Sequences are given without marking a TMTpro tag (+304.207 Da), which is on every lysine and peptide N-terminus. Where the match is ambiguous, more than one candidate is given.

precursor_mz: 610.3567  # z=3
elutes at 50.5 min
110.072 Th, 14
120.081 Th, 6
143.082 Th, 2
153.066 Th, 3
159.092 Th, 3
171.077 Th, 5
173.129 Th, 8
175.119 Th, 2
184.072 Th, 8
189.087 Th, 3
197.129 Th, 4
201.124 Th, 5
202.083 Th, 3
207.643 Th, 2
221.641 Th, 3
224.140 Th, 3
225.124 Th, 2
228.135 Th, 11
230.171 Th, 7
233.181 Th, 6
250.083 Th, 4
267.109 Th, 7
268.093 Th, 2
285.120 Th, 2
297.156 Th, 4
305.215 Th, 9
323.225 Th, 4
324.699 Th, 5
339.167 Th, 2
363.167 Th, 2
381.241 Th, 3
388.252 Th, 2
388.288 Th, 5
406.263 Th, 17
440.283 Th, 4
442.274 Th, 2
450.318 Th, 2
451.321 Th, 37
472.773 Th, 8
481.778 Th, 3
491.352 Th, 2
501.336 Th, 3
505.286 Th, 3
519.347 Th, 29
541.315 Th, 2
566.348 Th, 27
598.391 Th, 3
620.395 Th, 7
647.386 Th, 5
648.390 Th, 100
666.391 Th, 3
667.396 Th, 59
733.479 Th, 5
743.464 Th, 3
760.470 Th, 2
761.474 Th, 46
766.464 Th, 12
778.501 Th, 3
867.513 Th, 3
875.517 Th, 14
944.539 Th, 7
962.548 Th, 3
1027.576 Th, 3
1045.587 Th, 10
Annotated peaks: 171.077 [internal-ST-H2O] | 173.129 [internal-TV-CO] | 184.072 [internal-NS-H2O] | 189.087 [internal-ST] | 201.124 [internal-TV] | 202.083 [internal-NS] | 228.135 [internal-LN] | 305.215 [cleaved tag] | 406.263 [b1] | 451.321 [y1] | 491.352 [a2] | 501.336 [b2-H2O] | 519.347 [b2] | 566.348 [y2] | 620.395 [a3] | 648.390 [b3] | 667.396 [y3] | 733.479 [a4] | 743.464 [b4-H2O] | 761.474 [b4] | 766.464 [y4] | 867.513 [y5] | 875.517 [b5] | 944.539 [b6-H2O] | 962.548 [b6] | 1045.587 [b7-H2O]
Interpretation: TIELNSTVTDK
Probability correct: 0.99
Modified residues: only the fixed ones
Molecular formula: C67[13C]14H139N15[15N]4O27
Error: +2.4 ppm
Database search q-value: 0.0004
Taxon: Mus musculus
Observed mass: 1828.048 Da
Residues whose order the peaks leave open: none

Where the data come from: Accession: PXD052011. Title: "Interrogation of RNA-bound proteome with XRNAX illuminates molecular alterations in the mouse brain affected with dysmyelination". Organism: Mus musculus. Experimental condition: material: whole brain. Peptides were generated by digestion with trypsin. Spectra were recorded on Q Exactive HF-X using HCD fragmentation.